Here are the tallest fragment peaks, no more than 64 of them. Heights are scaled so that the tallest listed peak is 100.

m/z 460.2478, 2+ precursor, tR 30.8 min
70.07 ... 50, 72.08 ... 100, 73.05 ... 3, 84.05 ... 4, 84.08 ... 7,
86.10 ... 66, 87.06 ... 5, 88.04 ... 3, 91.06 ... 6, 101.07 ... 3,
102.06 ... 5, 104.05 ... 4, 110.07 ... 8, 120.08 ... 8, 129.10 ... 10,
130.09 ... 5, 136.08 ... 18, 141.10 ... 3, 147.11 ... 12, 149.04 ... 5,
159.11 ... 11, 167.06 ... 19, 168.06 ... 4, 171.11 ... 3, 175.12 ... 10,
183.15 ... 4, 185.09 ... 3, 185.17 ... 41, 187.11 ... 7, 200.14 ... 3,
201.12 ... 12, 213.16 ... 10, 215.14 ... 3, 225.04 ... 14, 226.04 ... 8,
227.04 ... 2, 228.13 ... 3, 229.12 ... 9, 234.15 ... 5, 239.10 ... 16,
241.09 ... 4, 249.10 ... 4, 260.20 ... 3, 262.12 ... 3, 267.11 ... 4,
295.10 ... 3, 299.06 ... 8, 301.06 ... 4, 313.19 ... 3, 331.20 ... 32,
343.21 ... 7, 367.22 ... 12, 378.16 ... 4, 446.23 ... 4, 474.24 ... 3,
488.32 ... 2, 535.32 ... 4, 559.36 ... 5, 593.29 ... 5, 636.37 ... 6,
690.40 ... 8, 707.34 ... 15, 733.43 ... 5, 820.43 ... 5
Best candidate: VLNFDPSK (confidence 99%)
Chemical formula: C42H66N10O13 | Calculated monoisotopic mass: 918.4811 Da | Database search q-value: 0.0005
Marked peaks: P immonium = 70.07 | V immonium = 72.08 | K-NH3 immonium = 84.08 | L/I immonium = 86.10 | N immonium = 87.06 | D immonium = 88.04 | F immonium = 120.08 | y1-H2O = 129.10 | y1-NH3 = 130.09 | y1 = 147.11 | PS internal = 185.09 | a2 = 185.17 | LN-CO internal = 200.14 | b2 = 213.16 | LN internal = 228.13 | y2 = 234.15 | NF internal = 262.12 | y3-H2O = 313.19 | y3 = 331.20 | y4 = 446.23 | y5 = 593.29 | y6 = 707.34

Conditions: The protease here was trypsin. The data were collected using HCD fragmentation.